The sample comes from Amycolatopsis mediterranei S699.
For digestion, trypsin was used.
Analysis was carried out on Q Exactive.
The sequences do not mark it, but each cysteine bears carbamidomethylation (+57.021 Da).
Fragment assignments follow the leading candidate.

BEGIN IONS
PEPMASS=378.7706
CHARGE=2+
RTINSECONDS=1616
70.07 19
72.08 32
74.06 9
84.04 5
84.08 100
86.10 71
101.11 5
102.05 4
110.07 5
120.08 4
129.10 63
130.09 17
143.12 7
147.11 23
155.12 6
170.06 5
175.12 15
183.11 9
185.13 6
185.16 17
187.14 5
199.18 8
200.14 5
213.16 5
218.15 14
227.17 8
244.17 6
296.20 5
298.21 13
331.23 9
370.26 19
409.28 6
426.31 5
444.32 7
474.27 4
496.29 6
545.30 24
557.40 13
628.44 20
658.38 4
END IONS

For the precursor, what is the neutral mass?
(m/z − 1.00728) × 2 = 755.527 Da.

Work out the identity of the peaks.
147.11 = y1; 218.15 = y2; 331.23 = y3; 444.32 = y4; 557.40 = y5; 628.44 = y6; 200.14 = b2; 426.31 = b4; 129.10 = y1-H2O; 130.09 = y1-NH3; 183.11 = b2-NH3; 296.20 = b3-NH3; 409.28 = b4-NH3; 101.11 = a1; 370.26 = p-NH3²⁺; 298.21 = internal AIL; 84.08 = immonium K-NH3; 86.10 = immonium L/I

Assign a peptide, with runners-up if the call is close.
KAILLAK
Conf.: near certain, 99%

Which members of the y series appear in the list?
y1, y2, y3, y4, y5 and y6.

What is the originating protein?
Phenylacetate-CoA oxygenase subunit PaaA (paaA, A0A9R0U6X5), residues 66 to 72.

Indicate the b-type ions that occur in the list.
b2 and b4.